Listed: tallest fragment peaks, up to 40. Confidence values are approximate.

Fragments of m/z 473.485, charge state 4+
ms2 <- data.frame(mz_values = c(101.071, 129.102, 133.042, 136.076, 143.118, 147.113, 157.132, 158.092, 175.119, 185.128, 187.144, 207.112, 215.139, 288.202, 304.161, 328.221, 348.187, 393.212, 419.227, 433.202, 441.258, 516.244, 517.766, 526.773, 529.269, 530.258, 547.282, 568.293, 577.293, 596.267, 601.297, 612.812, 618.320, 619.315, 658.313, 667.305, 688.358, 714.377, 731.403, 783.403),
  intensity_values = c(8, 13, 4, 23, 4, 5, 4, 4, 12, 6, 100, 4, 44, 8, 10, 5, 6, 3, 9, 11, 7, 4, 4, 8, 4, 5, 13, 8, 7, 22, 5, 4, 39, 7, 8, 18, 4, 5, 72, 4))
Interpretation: KKHEAIETDTAAYEER [near certain, 99%]
PTMs: none | Intensity explained: 27% | Species: Mus musculus | Order taken from the database: H3-D9
Peak assignments: 129.10 b2^2+, 136.08 imm. Y, 158.09 y1-NH3, 175.12 y1, 304.16 y2, 433.20 y3, 517.77 b9-H2O^2+, 526.77 b9^2+, 568.29 b10-H2O^2+, 577.29 b10^2+, 596.27 y4, 612.81 b11^2+, 667.31 y5
Another precursor seems to contribute: TLLAQANSK (2+, m/z 473.27): 147.11 y1, 215.14 b2, 328.22 b3, 348.19 y3, 419.23 y4, 547.28 y5, 618.32 y6, 731.40 y7

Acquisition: Organism: Mus musculus. The sample: genotype: wild type; material: lung; extract: integral membrane fraction (carbonate-extracted); time: adult. Protease for the digest: trypsin.